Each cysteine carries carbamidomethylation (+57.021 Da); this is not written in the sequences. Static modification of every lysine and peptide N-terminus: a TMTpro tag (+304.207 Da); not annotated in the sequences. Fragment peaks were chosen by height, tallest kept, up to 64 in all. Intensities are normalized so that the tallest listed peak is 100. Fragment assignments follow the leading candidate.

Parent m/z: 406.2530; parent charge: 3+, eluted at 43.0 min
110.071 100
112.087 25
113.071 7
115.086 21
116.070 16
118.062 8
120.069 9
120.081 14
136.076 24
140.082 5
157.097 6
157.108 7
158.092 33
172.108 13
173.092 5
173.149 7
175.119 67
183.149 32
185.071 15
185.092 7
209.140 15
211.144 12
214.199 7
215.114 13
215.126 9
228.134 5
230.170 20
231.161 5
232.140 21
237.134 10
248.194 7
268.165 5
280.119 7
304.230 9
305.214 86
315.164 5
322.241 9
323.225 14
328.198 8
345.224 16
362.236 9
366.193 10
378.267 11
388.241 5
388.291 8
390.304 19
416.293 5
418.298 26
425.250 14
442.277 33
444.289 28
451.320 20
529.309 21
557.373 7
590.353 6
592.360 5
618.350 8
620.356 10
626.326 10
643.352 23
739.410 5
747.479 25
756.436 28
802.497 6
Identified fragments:
175.119: y1
232.140: y2
345.224: y3
442.277: y4
529.309: y5
643.352: y6
756.436: y7
231.161: b1^2
388.241: b4^2
157.108: y1-18
158.092: y1-17
215.114: y2-17
328.198: y3-17
425.250: y4-17
626.326: y6-17
739.410: y7-17
557.373: b2-17
268.165: internal PIG
315.164: internal LNS
112.087: imm R-17
305.214: tag ion
Possible identities:
* RLNSPIGR (99%)
Mods: only the fixed ones
Formula: C46[13C]7H94N16[15N]2O14
Calculated mass: 1215.7372 Da
Precursor error: -0.1 ppm
Intensity explained: 42%
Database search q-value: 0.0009
Protein match: DNA-directed RNA polymerase II subunit RPB2 (Polr2b, Q8CFI7)
Protein positions: 484-491
Taxon: Mus musculus
Measured neutral mass: 1215.737 Da
Stretches of unproven order: none

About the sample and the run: Taxon: Mus musculus. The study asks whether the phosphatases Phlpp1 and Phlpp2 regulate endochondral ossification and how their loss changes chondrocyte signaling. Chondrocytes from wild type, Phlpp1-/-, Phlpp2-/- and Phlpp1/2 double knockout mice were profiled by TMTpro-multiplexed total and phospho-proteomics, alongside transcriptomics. Sample conditions: material: chondrocytes; extract: total protein (unenriched); fraction: 06. Digestion: trypsin. The spectra were recorded on Orbitrap Fusion Lumos.